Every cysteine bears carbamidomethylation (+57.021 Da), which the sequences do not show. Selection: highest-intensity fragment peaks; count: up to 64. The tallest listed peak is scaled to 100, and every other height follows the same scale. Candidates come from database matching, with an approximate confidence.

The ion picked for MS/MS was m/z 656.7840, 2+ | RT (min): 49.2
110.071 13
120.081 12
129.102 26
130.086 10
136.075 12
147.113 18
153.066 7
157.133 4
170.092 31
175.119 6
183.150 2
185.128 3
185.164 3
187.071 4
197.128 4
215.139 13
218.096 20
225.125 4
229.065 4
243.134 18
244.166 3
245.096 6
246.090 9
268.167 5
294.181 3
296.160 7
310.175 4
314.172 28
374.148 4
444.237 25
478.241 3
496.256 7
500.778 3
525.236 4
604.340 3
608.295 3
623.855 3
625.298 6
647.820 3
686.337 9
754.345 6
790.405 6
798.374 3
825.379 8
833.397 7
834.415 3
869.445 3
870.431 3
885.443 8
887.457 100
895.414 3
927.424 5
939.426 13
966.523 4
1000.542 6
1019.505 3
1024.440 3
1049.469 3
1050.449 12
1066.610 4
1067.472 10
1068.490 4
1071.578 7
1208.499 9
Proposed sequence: NMQNAEEW[Oxidation]FK [medium, 75%]
Observed mass: 1311.553 Da
Fragment assignments:
110.071 13 ?
120.081 12 imm(F)
129.102 26 y1-H2O
130.086 10 y1-NH3
136.075 12 ?
147.113 18 y1
153.066 7 ?
157.133 4 ?
170.092 31 ?
175.119 6 ?
183.150 2 ?
185.128 3 ?
185.164 3 ?
187.071 4 ?
197.128 4 ?
215.139 13 ?
218.096 20 a2
225.125 4 ?
229.065 4 b2-NH3
243.134 18 ?
244.166 3 ?
245.096 6 ?
246.090 9 b2
268.167 5 ?
294.181 3 y2
296.160 7 ?
310.175 4 ?
314.172 28 ?
374.148 4 b3
444.237 25 ?
478.241 3 y3-H2O
496.256 7 y3
500.778 3 ?
525.236 4 y8-H2O++
604.340 3 ?
608.295 3 ?
623.855 3 ?
625.298 6 y4
647.820 3 ?
686.337 9 ?
754.345 6 y5
790.405 6 ?
798.374 3 ?
825.379 8 y6
833.397 7 ?
834.415 3 ?
869.445 3 ?
870.431 3 ?
885.443 8 ?
887.457 100 ?
895.414 3 ?
927.424 5 ?
939.426 13 y7
966.523 4 ?
1000.542 6 ?
1019.505 3 ?
1024.440 3 ?
1049.469 3 y8-H2O
1050.449 12 y8-NH3
1066.610 4 ?
1067.472 10 y8
1068.490 4 ?
1071.578 7 ?
1208.499 9 ?

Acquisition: Species in the dataset: Homo sapiens and Mus musculus. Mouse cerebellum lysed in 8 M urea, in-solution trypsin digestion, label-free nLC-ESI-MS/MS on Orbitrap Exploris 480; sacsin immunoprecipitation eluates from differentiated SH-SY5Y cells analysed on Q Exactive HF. Sample conditions: strain: C57BL/6; material: cerebellum; genotype: Sacs knockout; extract: whole tissue lysate (8 M urea); method: Orbitrap Exploris 480. The sample was digested using trypsin. Fragmentation was done with HCD.